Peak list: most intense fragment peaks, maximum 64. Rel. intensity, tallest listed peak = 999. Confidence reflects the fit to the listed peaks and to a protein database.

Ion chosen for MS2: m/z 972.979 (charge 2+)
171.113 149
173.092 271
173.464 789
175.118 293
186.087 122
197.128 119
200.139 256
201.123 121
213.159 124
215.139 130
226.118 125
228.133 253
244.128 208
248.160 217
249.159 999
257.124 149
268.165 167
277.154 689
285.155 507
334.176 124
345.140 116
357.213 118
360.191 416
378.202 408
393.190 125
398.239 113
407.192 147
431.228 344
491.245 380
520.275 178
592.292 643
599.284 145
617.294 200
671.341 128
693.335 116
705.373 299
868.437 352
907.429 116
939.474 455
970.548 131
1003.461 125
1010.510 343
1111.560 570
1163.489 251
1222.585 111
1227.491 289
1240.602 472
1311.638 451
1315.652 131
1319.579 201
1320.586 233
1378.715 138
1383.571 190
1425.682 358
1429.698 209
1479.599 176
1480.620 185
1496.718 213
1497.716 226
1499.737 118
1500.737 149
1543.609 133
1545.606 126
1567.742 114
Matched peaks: 173.092 TA internal; 186.087 AN internal; 197.128 LT-H2O internal; 215.139 LT internal; 226.118 TAA-H2O internal; 244.128 TAA internal; 248.160 y2; 249.159 a2; 257.124 AAN internal; 277.154 b2; 345.140 TNE internal; 357.213 LTAA internal; 360.191 b3-H2O; 378.202 b3; 407.192 TAAY internal; 431.228 b4-H2O; 491.245 y4; 520.275 b5; 592.292 y5; 617.294 b6-NH3; 705.373 y6; 868.437 y7; 939.474 y8; 1010.510 y9; 1111.560 y10; 1311.638 y12; 1425.682 y13; 1496.718 y14; 1497.716 y14 iso1; 1567.742 y15
Rank 1: YLTAANAETAAYITNETK (99%)
PTMs: none
Chemical formula: C85H133N21O31
Backbone bonds with an ion: 13 of 17
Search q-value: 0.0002
Stretches of unproven order: Y1-L2, A7-E8, N15-E16, T17-K18

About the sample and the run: Digestion protease: trypsin. Acquired on Orbitrap Fusion with HCD.